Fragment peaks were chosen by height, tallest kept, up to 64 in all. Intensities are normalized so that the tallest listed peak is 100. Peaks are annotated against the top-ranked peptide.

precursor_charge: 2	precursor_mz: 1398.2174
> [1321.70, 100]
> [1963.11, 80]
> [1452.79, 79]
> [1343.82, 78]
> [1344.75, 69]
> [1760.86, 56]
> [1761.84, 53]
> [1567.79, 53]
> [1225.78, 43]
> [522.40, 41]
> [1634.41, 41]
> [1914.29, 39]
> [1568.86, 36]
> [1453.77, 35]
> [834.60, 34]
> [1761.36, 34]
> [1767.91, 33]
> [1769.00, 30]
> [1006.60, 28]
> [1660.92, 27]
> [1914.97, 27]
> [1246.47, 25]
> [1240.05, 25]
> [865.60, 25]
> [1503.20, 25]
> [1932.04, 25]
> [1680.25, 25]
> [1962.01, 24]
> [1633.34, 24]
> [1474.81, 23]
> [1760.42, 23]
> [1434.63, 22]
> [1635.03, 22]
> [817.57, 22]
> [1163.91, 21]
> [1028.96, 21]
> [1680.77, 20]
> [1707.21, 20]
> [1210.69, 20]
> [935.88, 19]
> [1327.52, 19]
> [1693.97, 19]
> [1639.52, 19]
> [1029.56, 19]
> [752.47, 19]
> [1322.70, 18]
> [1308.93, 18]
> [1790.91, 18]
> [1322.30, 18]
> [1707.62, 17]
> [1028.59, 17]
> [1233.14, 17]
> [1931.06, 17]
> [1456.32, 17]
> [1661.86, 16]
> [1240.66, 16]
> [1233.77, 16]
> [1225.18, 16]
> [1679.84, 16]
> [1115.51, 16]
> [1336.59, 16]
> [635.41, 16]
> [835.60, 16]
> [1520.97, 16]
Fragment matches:
522.40 y(2)
635.41 y(3)
752.47 b(5)
817.57 y(5)-NH3
834.60 y(5)
835.60 y(5) isotope
865.60 b(6)
1006.60 y(7)
1028.59 b(7)
1115.51 b(8)
1210.69 b(9)-H2O
1321.70 y(10)
1343.82 b(10)
1344.75 b(10) isotope
1452.79 y(11)
1453.77 y(11) isotope
1474.81 b(11)
1567.79 y(12)
1568.86 y(12) isotope
1660.92 b(13)
1661.86 b(13) isotope
1680.77 y(13)
1767.91 y(14)
1769.00 y(14) isotope
1931.06 y(15)
1932.04 y(15) isotope
1962.01 b(16)
Leading candidate: (+304.21)-ATFAGLYSLDMGEEGDQAIAK(+304.21)
P(correct): 0.99
PTMs: a TMTpro tag on the N-terminus and a TMTpro tag on K21 | Chemical formula: C111[13C]14H197N25[15N]4O40S | Calculated mass: 2794.4344 Da | Mass error: -5.1 ppm | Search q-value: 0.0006 | Neutral mass: 2794.420 Da

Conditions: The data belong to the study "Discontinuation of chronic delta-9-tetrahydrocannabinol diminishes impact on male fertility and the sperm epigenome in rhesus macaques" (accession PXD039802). Species of origin: Macaca mulatta. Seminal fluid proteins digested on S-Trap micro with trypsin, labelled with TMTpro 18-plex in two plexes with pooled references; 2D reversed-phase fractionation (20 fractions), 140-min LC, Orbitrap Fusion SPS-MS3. Experimental condition: run type: fraction series; material: seminal fluid; mixed conditions: pre-THC, moderate THC, heavy THC and post-discontinuation samples plus pooled reference. Protease: trypsin. Spectra were acquired on Orbitrap Fusion. Fragments were measured at unit resolution, so match them within 0.5 m/z.